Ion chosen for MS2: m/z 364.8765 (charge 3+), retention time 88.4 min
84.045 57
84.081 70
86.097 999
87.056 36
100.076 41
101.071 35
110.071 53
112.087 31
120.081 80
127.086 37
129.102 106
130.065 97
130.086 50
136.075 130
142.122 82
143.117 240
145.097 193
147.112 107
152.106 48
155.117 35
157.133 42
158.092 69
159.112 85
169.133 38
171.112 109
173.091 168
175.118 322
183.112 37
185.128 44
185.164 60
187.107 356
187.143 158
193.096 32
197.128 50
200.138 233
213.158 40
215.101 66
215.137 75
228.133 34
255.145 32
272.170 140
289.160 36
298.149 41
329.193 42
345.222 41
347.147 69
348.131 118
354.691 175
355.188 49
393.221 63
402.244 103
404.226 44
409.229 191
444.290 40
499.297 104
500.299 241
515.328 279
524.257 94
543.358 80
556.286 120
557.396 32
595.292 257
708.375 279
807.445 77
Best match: LTAVLADHPR, 0.99
Modified residues: none; Molecular formula: C48H81N15O14; Theoretical neutral mass: 1091.6087 Da; Matched intensity: 55%; Backbone bonds with an ion: 8 of 9; Observed mass: 1091.608 Da
Labelled peaks:
84.045 57 unknown
84.081 70 unknown
86.097 999 imm. L/I
87.056 36 unknown
100.076 41 unknown
101.071 35 unknown
110.071 53 imm. H
112.087 31 imm. R-NH3
120.081 80 unknown
127.086 37 unknown
129.102 106 unknown
130.065 97 unknown
130.086 50 unknown
136.075 130 unknown
142.122 82 unknown
143.117 240 int. AV-CO
145.097 193 int. TA-CO
147.112 107 unknown
152.106 48 unknown
155.117 35 unknown
157.133 42 int. LA-CO
158.092 69 y(1)-NH3
159.112 85 unknown
169.133 38 unknown
171.112 109 int. AV
173.091 168 int. TA
175.118 322 y(1)
183.112 37 unknown
185.128 44 int. LA
185.164 60 int. VL-CO
187.107 356 unknown
187.143 158 a(2)
193.096 32 unknown
197.128 50 b(2)-H2O
200.138 233 unknown
213.158 40 int. VL
215.101 66 unknown
215.137 75 b(2)
228.133 34 unknown
255.145 32 y(2)-NH3
272.170 140 y(2)
289.160 36 unknown
298.149 41 y(5)^2+
329.193 42 unknown
345.222 41 unknown
347.147 69 unknown
348.131 118 unknown
354.691 175 y(6)^2+
355.188 49 unknown
393.221 63 unknown
402.244 103 unknown
404.226 44 y(7)^2+
409.229 191 y(3)
444.290 40 unknown
499.297 104 unknown
500.299 241 unknown
515.328 279 unknown
524.257 94 y(4)
543.358 80 unknown
556.286 120 unknown
557.396 32 unknown
595.292 257 y(5)
708.375 279 y(6)
807.445 77 y(7)

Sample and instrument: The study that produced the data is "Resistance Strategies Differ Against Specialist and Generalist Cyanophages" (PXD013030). Enzymatic digestion was performed using trypsin. Spectra were acquired by HCD fragmentation; the instrument was Q Exactive.